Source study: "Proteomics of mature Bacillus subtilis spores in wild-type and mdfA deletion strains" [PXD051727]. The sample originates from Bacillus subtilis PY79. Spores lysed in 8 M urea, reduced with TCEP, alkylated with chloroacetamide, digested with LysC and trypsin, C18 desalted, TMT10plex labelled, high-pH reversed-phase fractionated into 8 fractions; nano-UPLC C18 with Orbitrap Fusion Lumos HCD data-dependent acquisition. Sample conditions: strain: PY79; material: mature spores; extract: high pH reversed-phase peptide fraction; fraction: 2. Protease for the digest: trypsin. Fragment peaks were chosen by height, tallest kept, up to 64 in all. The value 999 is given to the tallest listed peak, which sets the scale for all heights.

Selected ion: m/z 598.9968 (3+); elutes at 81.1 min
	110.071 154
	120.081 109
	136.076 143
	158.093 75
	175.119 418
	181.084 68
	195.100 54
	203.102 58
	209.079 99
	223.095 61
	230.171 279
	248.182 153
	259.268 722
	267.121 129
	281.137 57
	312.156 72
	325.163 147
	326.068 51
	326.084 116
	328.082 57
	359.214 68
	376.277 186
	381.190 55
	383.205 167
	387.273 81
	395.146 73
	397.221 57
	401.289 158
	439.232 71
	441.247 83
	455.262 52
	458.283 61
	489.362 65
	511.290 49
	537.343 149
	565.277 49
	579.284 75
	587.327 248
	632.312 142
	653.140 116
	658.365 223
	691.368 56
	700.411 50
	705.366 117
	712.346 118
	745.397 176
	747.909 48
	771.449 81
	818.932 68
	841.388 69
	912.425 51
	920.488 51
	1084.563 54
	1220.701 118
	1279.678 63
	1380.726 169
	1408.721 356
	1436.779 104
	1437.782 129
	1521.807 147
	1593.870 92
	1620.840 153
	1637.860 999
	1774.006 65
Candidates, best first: {"(tmt)-ESEGLIVQATELVR and a sodium ion in place of a proton (+21.982 Da), position not fixed by the fragments": "strong"}
From protein: Ribonuclease J2 (rnjB, O31760)
Residues: 496-509
Neutral mass: 1793.969 Da
Peaks accounted for:
- y1-NH3, 158.093
- y1, 175.119
- intact tag, 230.171
- b1, 359.214
- y3, 387.273
- b4, 632.312
- b5, 745.397
- y8-NH3, 920.488
- y11, 1220.701
- a11, 1380.726
- b11, 1408.721
- y13, 1436.779
- y13 isotope, 1437.782
- b12, 1521.807